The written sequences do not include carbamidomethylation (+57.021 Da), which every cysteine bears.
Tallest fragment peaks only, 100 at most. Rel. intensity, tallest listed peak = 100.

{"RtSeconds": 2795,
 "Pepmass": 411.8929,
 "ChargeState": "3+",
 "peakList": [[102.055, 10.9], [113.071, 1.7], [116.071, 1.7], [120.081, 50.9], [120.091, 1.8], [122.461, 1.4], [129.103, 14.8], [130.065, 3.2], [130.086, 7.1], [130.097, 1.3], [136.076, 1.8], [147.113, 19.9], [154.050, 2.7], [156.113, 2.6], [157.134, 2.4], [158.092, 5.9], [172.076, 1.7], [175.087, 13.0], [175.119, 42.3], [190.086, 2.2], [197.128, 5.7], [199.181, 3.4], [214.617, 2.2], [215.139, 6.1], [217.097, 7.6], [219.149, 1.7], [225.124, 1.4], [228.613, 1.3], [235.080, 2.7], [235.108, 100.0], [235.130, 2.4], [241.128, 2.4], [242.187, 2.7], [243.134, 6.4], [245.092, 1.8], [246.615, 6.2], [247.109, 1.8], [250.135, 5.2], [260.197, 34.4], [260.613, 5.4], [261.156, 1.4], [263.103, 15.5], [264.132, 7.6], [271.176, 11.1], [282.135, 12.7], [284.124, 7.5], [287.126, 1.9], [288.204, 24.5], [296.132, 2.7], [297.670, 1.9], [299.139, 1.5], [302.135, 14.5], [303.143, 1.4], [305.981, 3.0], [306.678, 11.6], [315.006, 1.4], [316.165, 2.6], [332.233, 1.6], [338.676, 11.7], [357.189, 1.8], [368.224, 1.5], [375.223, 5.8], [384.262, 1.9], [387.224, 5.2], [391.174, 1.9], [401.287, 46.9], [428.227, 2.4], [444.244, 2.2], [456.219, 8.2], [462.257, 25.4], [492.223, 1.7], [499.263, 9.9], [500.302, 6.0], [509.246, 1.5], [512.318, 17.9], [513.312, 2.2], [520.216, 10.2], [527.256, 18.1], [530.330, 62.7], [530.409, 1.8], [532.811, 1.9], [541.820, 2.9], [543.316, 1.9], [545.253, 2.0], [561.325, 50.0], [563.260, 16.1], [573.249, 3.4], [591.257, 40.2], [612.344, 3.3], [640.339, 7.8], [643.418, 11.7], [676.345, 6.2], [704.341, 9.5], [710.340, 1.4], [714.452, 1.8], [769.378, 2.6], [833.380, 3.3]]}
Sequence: SM[Oxidation]REALELLR
Probability: 0.99
Competing matches: n/a
PTMs: oxidation on M2
Calculated mass: 1232.6547 Da
Precursor error: +1.8 ppm
Bonds covered: 8 of 9
Protein match: Spore coat protein CotA (cotA, Q186G8)
Residues: 57-66
Protein's organism: Clostridioides difficile
Precursor neutral mass: 1232.657 Da
Identified fragments:
mz,ion
102.055,immonium E
158.092,y1-NH3
175.119,y1
260.613,b4²⁺
271.176,y2-NH3
287.126,b5-H2O²⁺
288.204,y2
296.132,b5²⁺
357.189,int. REA
384.262,y3-NH3
391.174,b3
401.287,y3
456.219,b4-CH4SO
492.223,a4
500.302,y8²⁺
512.318,y4-H2O
520.216,b4
527.256,b5-CH4SO
530.330,y4
563.260,a5
573.249,b5-H2O
591.257,b5
640.339,b6-CH4SO
643.418,y5
676.345,a6
704.341,b6
714.452,y6
833.380,b7

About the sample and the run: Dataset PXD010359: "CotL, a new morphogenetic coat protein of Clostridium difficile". The sample was sourced from Clostridioides difficile 630. The sample: strain: 630; material: spores; extract: total spore proteins, urea 8 M. Proteins were proteolysed with trypsin. These are HCD spectra acquired on Q Exactive HF.